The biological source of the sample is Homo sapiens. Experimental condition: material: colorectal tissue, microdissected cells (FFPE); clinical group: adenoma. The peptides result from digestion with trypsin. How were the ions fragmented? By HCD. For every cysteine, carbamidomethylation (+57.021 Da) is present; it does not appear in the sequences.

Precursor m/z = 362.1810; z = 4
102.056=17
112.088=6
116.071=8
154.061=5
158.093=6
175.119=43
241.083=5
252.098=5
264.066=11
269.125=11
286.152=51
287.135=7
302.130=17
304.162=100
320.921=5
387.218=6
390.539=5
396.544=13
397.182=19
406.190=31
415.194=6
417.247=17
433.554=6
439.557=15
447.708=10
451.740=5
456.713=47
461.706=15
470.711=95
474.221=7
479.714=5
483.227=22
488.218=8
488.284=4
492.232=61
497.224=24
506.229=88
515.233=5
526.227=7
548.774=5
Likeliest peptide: EEREEREALER
Reliability: very high
Other possibilities: -
Elemental formula: C57H96N20O24
Error: +2.9 ppm
Share of listed intensity explained: 67%
Backbone bonds with an ion: 9 of 10
Protein's organism: Homo sapiens
Measured neutral mass: 1444.695 Da
Residues whose order the peaks leave open: R6-E7
Fragment assignments:
102.056=17 [a1]
112.088=6 [Imm-R-NH3]
116.071=8 [?]
154.061=5 [?]
158.093=6 [y1-NH3]
175.119=43 [y1]
241.083=5 [b2-H2O]
252.098=5 [?]
264.066=11 [?]
269.125=11 [?]
286.152=51 [y2-H2O]
287.135=7 [y2-NH3]
302.130=17 [?]
304.162=100 [y2]
320.921=5 [?]
387.218=6 [y6^2+]
390.539=5 [?]
396.544=13 [y9^3+]
397.182=19 [b3-H2O]
406.190=31 [b6-H2O^2+]
415.194=6 [b3]
417.247=17 [y3]
433.554=6 [?]
439.557=15 [y10^3+]
447.708=10 [?]
451.740=5 [y7^2+]
456.713=47 [?]
461.706=15 [?]
470.711=95 [b7-H2O^2+]
474.221=7 [?]
479.714=5 [b7^2+]
483.227=22 [?]
488.218=8 [?]
488.284=4 [y4]
492.232=61 [?]
497.224=24 [?]
506.229=88 [b8-H2O^2+]
515.233=5 [b8^2+]
526.227=7 [b4-H2O]
548.774=5 [?]